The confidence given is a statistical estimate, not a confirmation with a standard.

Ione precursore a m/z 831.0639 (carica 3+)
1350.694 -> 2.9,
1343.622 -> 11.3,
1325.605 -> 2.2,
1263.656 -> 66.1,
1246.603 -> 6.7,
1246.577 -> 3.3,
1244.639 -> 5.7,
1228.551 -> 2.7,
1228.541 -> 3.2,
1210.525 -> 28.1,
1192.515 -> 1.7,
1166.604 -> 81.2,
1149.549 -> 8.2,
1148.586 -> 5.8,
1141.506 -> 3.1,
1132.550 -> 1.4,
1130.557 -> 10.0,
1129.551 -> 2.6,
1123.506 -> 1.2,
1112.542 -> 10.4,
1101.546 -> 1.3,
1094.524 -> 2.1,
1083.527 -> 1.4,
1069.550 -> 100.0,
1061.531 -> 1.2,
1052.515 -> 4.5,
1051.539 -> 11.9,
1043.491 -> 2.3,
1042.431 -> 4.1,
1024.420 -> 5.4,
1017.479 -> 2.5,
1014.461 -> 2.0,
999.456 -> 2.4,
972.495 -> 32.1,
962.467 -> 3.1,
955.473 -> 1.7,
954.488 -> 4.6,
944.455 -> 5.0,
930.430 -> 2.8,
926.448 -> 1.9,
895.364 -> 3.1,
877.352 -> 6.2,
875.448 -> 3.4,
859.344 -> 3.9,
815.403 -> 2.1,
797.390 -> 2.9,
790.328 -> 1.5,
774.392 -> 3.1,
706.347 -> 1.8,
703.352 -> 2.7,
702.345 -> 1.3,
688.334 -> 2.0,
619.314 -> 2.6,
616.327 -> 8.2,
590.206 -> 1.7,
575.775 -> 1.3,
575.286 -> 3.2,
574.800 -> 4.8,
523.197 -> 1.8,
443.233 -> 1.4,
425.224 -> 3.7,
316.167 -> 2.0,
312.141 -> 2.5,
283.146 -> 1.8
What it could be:
* IPMT(ph)PTSSFVSPPPPTASPHSNR(+6) | 50%
* IPMTPT(ph)SSFVSPPPPTASPHSNR(+6) | 25%
* IPMTPTS(ph)SFVSPPPPTASPHSNR(+6) | 20%
The peaks do not settle the modification site.
Protein match: Interferon regulatory factor 2-binding protein 2 (IRF2BP2, Q7Z5L9); Residues: 389-411; Protein's organism: Homo sapiens
Assignments under the best match: 1069.550 (y10); 1166.604 (y11); 1263.656 (y12); 972.495 (y9); 1210.525 (b11-H2O); 1051.539 (y10-H2O); 1130.557 (b11-H3PO4); 616.327 (y5); 1246.603 (y12-NH3); 877.352 (b8-H2O); 1148.586 (y11-H2O); 1024.420 (b9-H2O); 944.455 (b9-H3PO4); 574.800 (y11-H2O(2+)); 954.488 (y9-H2O); 1052.515 (y10-NH3); 1042.431 (b9); 425.224 (b4-H3PO4); 875.448 (y8); 575.286 (y11-NH3(2+)); 1228.541 (b11); 895.364 (b8); 774.392 (y7); 1141.506 (b10); 1350.694 (y13); 797.390 (b8-H3PO4); 703.352 (y6); 619.314 (int. PTSSFV); 1325.605 (b12); 523.197 (b4); 955.473 (y9-NH3); 790.328 (b7-H2O); 1123.506 (b10-H2O)

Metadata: Organism(s): Homo sapiens. Protease: trypsin. Which instrument? Q Exactive HF-X. Processing: isotope clusters collapsed and converted to charge 1; other peaks left as measured.